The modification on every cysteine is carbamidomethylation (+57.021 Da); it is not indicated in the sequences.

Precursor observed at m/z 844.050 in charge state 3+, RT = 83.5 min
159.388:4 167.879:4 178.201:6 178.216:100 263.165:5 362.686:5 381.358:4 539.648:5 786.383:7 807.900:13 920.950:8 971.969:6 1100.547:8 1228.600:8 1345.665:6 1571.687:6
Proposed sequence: EADGSETPEPFAAEAK(gg)FFTESR (0.60)
Annotation: 786.383 [y6]; 807.900 [y13++]; 920.950 [y15++]; 1228.600 [y9]

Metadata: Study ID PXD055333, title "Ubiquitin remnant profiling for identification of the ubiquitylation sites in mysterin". Sampled organism(s): Homo sapiens. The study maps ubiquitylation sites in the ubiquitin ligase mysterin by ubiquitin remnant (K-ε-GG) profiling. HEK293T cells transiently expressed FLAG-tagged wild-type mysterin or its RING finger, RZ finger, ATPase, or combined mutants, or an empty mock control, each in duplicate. Sample conditions: strain: HEK293T; material: cells; genotype: mysterin RZ finger mutant (H4509A) overexpression; extract: K-ε-GG ubiquitin remnant peptide enrichment. Digestion protease: trypsin. Instrument: Orbitrap Fusion Lumos, HCD.